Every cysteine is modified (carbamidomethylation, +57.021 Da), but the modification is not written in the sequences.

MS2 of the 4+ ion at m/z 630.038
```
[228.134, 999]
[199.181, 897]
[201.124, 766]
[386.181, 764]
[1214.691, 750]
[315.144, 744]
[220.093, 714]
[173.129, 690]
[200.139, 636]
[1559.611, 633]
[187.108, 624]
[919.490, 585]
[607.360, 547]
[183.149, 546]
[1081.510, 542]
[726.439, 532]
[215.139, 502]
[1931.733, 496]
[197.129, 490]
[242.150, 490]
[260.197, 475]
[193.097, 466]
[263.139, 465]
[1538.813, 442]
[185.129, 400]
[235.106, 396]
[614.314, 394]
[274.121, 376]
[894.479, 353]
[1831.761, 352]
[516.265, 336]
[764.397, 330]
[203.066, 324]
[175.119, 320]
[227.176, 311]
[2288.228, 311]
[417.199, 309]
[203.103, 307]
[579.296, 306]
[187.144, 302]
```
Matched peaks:
b2: 203.103
y2: 260.197
b4: 417.199
b5: 516.265
b15: 1559.611
y16: 1831.761
b18: 1931.733
ID: TTDVVVAGEFDQGSDEENVQVLK with a calcium ion in place of two protons (+37.947 Da); the site is not settled (confidence 0.40)
Precursor neutral mass: 2516.123 Da

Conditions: The sample under study is from Mus musculus. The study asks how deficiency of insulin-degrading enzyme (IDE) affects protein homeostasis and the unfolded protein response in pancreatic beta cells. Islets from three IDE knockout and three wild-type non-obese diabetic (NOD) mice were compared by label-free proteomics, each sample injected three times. Sample details: strain: NOD; material: pancreatic islets. Proteins were cut into peptides with trypsin. Measured on timsTOF. Multiply charged fragments may be listed at their singly charged m/z, since the data were charge-deconvoluted.